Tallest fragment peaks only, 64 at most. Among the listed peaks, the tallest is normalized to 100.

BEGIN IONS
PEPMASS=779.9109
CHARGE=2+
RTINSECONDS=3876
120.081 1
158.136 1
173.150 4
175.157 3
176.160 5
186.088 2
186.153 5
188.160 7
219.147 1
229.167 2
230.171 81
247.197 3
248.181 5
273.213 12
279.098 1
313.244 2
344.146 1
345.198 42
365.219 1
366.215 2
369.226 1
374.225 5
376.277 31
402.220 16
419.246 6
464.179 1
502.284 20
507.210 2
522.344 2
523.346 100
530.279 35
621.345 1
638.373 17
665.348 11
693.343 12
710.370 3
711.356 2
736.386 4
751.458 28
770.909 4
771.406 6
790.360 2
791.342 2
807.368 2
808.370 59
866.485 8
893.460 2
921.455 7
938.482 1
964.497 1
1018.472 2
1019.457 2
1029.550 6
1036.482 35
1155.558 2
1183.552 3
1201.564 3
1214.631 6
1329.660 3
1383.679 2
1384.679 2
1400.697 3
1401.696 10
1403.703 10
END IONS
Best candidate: [TMT6plex]-DGQYDLDFK[TMT6plex]
Chance of being right: 99%
Could also be: n/a
PTMs: a TMT 6/10/11-plex tag on the N-terminus and a TMT 6/10/11-plex tag on K9; Elemental formula: C65[13C]8H109N13[15N]2O22; Bond coverage: 8 of 8; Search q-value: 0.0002; Protein's organism: Drosophila melanogaster; Observed mass: 1557.807 Da
Fragment ions: y1 at 376.277, y2 at 523.346, y3 at 638.373, y4 at 751.458, y5 at 866.485, y6 at 1029.550, y8 at 1214.631, b1 at 345.198, b2 at 402.220, b3 at 530.279, b4 at 693.343, b5 at 808.370, b6 at 921.455, b7 at 1036.482, b8 at 1183.552, y3-NH3 at 621.345, b5-H2O at 790.360, b5-NH3 at 791.342, b7-H2O at 1018.472, b7-NH3 at 1019.457, a2 at 374.225, a3 at 502.284, a4 at 665.348, a6 at 893.460, a8 at 1155.558, precursor-H2O²⁺ at 770.909, precursor-NH3²⁺ at 771.406, int. GQ at 186.088, int. YD at 279.098, int. DLD at 344.146, int. GQYD at 464.179, int. YDLD at 507.210, imm F at 120.081, whole tag at 230.171

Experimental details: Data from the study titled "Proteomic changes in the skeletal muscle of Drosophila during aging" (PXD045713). The biological material was derived from Drosophila melanogaster. Sample details: run type: fraction series; strain: w1118; material: thorax (skeletal muscle), male; mixed conditions: age 1 week and 8 weeks; fraction: 8. Enzyme used for proteolysis: trypsin. Instrument used: Orbitrap Fusion. Fragmentation used: HCD.